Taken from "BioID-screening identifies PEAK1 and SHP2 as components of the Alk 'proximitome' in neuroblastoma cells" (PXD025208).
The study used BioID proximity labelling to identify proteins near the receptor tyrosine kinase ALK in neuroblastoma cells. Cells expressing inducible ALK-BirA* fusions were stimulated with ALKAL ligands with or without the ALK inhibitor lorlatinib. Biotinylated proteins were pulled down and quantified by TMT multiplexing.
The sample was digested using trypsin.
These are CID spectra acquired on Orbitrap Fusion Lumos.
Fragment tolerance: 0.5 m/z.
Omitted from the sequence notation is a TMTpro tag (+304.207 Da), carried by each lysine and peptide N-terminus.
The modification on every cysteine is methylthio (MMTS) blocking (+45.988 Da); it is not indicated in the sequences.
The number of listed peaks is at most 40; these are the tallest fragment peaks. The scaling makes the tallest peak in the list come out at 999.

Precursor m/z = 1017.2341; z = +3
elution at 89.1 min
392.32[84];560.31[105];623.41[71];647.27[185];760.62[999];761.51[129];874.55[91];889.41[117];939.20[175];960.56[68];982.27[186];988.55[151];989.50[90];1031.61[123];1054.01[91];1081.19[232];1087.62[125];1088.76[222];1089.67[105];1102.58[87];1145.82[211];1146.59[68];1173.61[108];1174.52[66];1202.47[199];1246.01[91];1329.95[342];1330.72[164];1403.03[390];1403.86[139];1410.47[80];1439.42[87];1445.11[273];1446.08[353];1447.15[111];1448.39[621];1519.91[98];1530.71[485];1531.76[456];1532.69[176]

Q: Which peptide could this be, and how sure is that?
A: SPASIEVVKPMEAASAILSQADAR 0.99

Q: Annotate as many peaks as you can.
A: 1102.58 [y11+]; 1173.61 [y12+ +A]; 1530.71 [y15+ +PME]; 982.27 [y16++ +K]; 1081.19 [y18++ +VV]; 1329.95 [y23++]; 392.32 [b1+ +S]; 889.41 [b6+]; 988.55 [b7+ +V]; 1087.62 [b8+ +V]; 1519.91 [b9+ +K]; 874.55 [b11++ +PM]; 939.20 [b12++ +E]; 1054.01 [b15++ +AAS]; 1403.03 [b22++]; 960.56 [a7+]; 560.31 [y5+ or b3+]; 647.27 [y6+ or b4+]; 1031.61 [y10+ or y17++]; 1145.82 [y19++ or b17++]; 1202.47 [b18++ or y20++]; 1246.01 [y21++ or b19++]; 989.50 [b7+ isotope]; 1174.52 [y12+ isotope]; 1531.76 [y15+ isotope]

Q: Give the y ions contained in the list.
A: y11, y12, y15, y16, y18 and y23.

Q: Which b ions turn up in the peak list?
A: b1, b6, b7, b8, b9, b11, b12, b15 and b22.

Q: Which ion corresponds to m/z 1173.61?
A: Assignment for m/z 1173.61: y12+, i.e. the last 12 residues (AASAILSQADAR), charge 1+.

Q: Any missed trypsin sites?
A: No missed sites.